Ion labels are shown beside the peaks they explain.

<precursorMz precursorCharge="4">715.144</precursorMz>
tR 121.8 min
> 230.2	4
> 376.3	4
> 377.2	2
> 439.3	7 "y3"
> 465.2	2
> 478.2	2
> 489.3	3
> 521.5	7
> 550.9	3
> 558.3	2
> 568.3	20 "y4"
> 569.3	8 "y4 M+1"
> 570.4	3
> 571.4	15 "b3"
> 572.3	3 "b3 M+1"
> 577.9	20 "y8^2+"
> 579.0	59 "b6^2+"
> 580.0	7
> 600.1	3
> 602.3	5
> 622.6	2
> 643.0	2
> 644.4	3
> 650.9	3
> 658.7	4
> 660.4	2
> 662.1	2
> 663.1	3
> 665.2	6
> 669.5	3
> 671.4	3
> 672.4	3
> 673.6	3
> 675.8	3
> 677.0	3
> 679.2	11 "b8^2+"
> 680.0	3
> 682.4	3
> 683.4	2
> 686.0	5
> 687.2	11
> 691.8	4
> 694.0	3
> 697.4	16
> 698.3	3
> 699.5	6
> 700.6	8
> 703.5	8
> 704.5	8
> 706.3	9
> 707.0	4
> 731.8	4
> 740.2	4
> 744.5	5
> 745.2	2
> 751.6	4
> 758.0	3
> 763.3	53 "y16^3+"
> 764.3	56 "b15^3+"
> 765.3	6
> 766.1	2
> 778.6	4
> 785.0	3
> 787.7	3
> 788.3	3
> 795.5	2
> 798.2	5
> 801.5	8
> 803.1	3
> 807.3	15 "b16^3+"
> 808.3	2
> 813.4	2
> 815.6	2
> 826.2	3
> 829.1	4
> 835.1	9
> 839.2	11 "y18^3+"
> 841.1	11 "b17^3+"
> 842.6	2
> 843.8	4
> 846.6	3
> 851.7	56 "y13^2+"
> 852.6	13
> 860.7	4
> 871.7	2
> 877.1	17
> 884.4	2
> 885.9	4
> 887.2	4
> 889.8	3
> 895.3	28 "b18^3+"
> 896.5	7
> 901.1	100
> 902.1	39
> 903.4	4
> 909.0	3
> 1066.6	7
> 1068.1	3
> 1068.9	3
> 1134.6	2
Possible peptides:
  [+229.1629]-LIDK[+229.1629]LDSLMSEGK[+229.1629]GDETYR 99%
Chemical formula: C116[13C]12H212N27[15N]3O40S; Theoretical neutral mass: 2856.5511 Da; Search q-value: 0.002; Source protein: Dedicator of cytokinesis protein 4 (DOCK4, Q8N1I0); Protein's organism: Homo sapiens; Neutral mass: 2856.547 Da; Stretches of unproven order: I2-D3, K4-D6, S7-L8, M9-E11, G12-D15

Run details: Sample organism: Homo sapiens. Recorded for this sample: fraction: 2. Peptides were produced with trypsin as the protease. Acquisition details: instrument Orbitrap Fusion Lumos, fragmentation CID. Fragment m/z values are accurate only to about 0.5.